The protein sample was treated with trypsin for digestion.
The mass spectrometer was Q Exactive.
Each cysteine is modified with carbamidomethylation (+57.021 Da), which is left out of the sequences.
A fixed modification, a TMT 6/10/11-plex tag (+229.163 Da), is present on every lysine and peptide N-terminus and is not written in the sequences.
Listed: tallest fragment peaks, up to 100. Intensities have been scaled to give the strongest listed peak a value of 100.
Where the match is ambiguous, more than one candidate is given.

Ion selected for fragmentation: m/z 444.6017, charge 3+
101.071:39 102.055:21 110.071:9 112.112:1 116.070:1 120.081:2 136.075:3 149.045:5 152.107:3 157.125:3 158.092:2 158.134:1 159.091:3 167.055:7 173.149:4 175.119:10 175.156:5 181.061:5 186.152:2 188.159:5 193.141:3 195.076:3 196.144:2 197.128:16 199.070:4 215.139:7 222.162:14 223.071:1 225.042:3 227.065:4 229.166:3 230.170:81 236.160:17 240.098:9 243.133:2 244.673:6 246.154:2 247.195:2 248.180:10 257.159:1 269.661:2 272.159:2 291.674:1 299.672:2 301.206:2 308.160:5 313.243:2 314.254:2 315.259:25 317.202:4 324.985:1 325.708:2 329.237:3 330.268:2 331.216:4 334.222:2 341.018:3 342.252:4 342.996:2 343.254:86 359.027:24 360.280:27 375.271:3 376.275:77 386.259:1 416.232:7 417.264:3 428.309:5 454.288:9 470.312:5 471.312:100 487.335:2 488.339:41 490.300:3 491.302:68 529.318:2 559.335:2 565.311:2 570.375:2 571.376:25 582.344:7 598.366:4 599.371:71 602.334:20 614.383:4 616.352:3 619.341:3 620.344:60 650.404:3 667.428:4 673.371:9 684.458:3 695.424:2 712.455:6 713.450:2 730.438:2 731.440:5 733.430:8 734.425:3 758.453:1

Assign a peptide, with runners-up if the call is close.
* LQQLEDK [very strong, 99%]

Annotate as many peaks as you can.
471.312 (b2); 343.254 (b1); 230.170 (cleaved tag); 376.275 (y1); 599.371 (b3); 491.302 (y2); 620.344 (y3); 101.071 (imm. Q); 571.376 (a3); 315.259 (a1); 102.055 (imm. E); 602.334 (y3-H2O); 454.288 (b2-NH3); 733.430 (y4); 215.139 (internal-LE-CO); 582.344 (b3-NH3); 712.455 (b4); 684.458 (a4); 246.154 (y2^2+); 243.133 (internal-LE); 695.424 (b4-NH3)

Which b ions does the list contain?
b1, b2, b3 and b4.

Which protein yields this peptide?
Alpha-1-antiproteinase (SERPINA1, P34955), residues 282 to 288.

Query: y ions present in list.
y1, y2, y3 and y4.

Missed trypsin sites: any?
No site was missed.